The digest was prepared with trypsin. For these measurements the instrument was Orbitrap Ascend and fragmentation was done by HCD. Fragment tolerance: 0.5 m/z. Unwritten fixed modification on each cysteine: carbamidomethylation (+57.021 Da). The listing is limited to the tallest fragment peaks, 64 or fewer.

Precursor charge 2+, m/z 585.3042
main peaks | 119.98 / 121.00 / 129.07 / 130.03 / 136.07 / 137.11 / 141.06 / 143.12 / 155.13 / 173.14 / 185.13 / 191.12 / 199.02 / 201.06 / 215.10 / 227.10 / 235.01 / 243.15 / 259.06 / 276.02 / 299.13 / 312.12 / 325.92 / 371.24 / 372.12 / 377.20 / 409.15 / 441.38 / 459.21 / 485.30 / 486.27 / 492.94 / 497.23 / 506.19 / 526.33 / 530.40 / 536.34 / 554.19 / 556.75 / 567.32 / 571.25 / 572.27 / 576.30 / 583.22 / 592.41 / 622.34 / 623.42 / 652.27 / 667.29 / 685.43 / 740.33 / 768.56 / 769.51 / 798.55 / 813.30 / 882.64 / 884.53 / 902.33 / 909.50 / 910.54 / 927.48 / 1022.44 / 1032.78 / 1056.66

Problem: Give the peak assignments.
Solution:
y1 185.13
y2 299.13
y5 572.27
y6 685.43
y7 798.55
y8 927.48
y9 1056.66
b2 243.15
b3 372.12
y8-H2O 909.50
a2 215.10
y4 or b4 485.30
p-H2O^2 576.30

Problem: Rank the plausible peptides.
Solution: IEELLSGENR(+10)
Estimated confidence: very strong, 99%

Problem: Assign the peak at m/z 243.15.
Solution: The identity of the m/z 243.15 peak is b2: the first 2 residues (IE), charge 1+.

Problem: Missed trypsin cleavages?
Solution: No site was missed.

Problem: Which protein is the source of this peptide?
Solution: Probable ATP-dependent RNA helicase DDX56 (DDX56, Q9NY93), residues 400 to 409.

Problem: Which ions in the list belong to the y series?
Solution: y1, y2, y5, y6, y7, y8 and y9.